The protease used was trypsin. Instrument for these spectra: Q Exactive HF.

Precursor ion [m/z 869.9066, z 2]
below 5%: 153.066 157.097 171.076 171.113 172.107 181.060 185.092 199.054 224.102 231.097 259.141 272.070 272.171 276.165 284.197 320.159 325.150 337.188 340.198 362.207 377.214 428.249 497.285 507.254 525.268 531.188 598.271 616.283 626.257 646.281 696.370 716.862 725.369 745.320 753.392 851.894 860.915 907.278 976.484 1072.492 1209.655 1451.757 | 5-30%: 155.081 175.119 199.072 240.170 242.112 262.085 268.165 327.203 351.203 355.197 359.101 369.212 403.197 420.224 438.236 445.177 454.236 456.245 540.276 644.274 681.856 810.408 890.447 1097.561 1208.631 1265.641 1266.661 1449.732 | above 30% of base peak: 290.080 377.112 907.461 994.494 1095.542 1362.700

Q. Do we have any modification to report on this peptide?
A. Yes, the peptide bears carbamidomethylation on C1.

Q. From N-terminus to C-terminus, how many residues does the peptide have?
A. 17 residues long.

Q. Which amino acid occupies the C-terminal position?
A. The residue is arginine (R).

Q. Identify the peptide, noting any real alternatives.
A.
1. C(cam)ESPGLTSPGGGVYTTR, 0.99

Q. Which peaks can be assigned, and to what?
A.
* 175.119 = y1
* 276.165 = y2
* 377.214 = y3
* 540.276 = y4
* 696.370 = y6
* 753.392 = y7
* 810.408 = y8
* 907.461 = y9
* 454.236 = y9++
* 994.494 = y10
* 1095.542 = y11
* 1208.631 = y12
* 1265.641 = y13
* 1362.700 = y14
* 681.856 = y14++
* 1449.732 = y15
* 725.369 = y15++
* 290.080 = b2
* 377.112 = b3
* 531.188 = b5
* 644.274 = b6
* 745.320 = b7
* 259.141 = y2-NH3
* 890.447 = y9-NH3
* 976.484 = y10-H2O
* 716.862 = y15-NH3++
* 272.070 = b2-H2O
* 359.101 = b3-H2O
* 626.257 = b6-H2O
* 262.085 = a2
* 155.081 = int PG
* 157.097 = int GV
* 171.113 = int GL
* 185.092 = int SP
* 224.102 = int SPG-H2O
* 242.112 = int SPG
* 268.165 = int PGL
* 320.159 = int GVY
* 355.197 = int SPGL
* 369.212 = int PGLT
* 456.245 = int PGLTS

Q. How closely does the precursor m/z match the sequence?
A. That is an error of -0.3 ppm, since the calculated m/z is 869.9069.

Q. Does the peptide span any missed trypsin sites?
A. Zero missed sites.

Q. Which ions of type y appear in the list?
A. y1, y2, y3, y4, y6, y7, y8, y9, y10, y11, y12, y13, y14 and y15.